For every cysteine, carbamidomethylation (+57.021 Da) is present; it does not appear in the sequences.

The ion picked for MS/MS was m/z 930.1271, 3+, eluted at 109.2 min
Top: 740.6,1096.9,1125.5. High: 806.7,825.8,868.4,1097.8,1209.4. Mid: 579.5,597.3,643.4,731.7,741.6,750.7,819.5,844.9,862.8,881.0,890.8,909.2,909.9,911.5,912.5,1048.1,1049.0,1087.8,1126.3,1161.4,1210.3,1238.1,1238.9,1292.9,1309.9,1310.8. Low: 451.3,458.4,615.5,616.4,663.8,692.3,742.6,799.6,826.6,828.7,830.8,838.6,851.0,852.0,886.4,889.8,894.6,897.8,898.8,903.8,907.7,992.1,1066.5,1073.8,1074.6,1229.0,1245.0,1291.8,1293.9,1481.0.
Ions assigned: 458.4 (y4); 643.4 (y6 +GK); 740.6 (y16 2+); 1048.1 (y22 2+); 1096.9 (y23 2+ +P); 1125.5 (y24 2+ +G); 750.7 (y24 3+); 1209.4 (y26 2+ +PA); 806.7 (y26 3+); 1238.1 (y27 2+ +G); 868.4 (y28 3+ +Q); 597.3 (b7); 1309.9 (b14); 844.9 (b19 2+); 825.8 (y18 2+ or y27 3+); 1310.8 (b14 isotope)
Candidate: GEQGPAGPP[+15.9949]GFQGLPGPAGTAGEVGKPGER, moderate, 70%

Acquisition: Species of origin: Sus scrofa domesticus. Proteomic characterisation of the extracellular matrix extracted from decellularised porcine breast fatty tissue, used to make hydrogels and porous scaffolds for spatial culture of human breast cells. Decellularisation with detergents (conventional method versus a modified method) was followed by protein extraction with a urea/thiourea gradient and LC-MS/MS identification. Sample details: material: decellularized breast fatty tissue extracellular matrix. The protease here was trypsin. Mass spectrometer used: LTQ Orbitrap Elite. The fragment scans are low resolution (about ±0.5 m/z).